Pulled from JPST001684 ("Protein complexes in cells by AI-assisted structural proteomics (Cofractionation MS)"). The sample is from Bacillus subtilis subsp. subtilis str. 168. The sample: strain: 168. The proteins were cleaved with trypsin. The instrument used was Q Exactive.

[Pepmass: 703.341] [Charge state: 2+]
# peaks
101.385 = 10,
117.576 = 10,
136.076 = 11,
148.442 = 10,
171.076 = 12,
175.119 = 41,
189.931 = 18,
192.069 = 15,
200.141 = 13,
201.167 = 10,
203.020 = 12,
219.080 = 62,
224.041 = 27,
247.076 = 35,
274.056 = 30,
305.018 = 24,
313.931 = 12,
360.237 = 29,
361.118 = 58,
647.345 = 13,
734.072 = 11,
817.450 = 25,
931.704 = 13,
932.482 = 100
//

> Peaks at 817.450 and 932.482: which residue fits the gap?
Gap: 115.032 | Match: aspartate (D) | Residue mass: 115.027

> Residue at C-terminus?
Arginine, symbol R.

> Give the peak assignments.
y1 +R 175.12 | y3 +GK 360.24 | y6 +TAD 647.35 | y8 +GI 817.45 | y9 +D 932.48 | b2 +DM 247.08 | b3 +N 361.12 | a2 219.08

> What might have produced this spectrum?
DMNIDGITADGKR
Match probability: 99%

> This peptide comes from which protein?
Aminopeptidase AmpS (ampS, P39762), residues 387 to 399.

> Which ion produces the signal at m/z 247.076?
m/z 247.076 represents b2, namely the first 2 residues (DM), charge 1+.

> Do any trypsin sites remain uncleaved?
1; cleavage was missed after K12.

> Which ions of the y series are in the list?
y1, y3, y6, y8 and y9.